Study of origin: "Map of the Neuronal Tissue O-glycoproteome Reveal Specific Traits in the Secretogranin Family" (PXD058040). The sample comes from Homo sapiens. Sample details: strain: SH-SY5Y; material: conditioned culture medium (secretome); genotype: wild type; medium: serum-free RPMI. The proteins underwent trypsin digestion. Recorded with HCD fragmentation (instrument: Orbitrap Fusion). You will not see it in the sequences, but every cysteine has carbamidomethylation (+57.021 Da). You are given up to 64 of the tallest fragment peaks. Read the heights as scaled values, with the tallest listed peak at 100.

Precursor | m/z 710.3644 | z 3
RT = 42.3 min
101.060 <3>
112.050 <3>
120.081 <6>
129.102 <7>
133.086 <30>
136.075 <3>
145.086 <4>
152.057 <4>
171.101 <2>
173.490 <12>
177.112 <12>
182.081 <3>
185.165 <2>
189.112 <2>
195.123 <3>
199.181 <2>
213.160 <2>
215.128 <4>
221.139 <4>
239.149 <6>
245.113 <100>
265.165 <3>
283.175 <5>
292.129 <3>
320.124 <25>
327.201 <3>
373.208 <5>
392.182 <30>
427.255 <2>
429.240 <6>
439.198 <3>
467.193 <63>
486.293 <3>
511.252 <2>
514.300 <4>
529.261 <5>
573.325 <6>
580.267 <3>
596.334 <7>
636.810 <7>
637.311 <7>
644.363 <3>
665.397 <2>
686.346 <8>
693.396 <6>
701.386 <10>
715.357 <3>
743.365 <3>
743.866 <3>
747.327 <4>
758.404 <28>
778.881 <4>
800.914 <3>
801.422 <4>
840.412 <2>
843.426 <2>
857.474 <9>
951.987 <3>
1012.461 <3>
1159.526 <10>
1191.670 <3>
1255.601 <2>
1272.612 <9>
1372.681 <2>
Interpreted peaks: 245.11 (y(2)), 373.21 (y(3)), 486.29 (y(4)), 573.33 (y(5)), 644.36 (y(6)), 701.39 (y(7)), 758.40 (y(8)), 857.47 (y(9)), 429.24 (y(9)^2), 800.91 (y(16)^2), 529.26 (b(5)), 840.41 (b(8)), 1012.46 (b(10)), 1159.53 (b(11)), 1272.61 (b(12)), 511.25 (b(5)-H2O), 185.17 (int(LV-CO)), 213.16 (int(LV)), 320.12 (int(DGF)), 327.20 (int(LVGG)), 120.08 (immonium F), 801.42 (y(16)^2 isotope)
Match: ELASQPDVDGFLVGGASLKPE, near certain
Calculated mass: 2128.0688 Da; Precursor mass error: +1.2 ppm; Explained intensity: 46%; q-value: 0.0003; Termini: one end was not made by the enzyme; Order not shown by the fragments: E1-Q5, P6-V8, D9-G10, P20-E21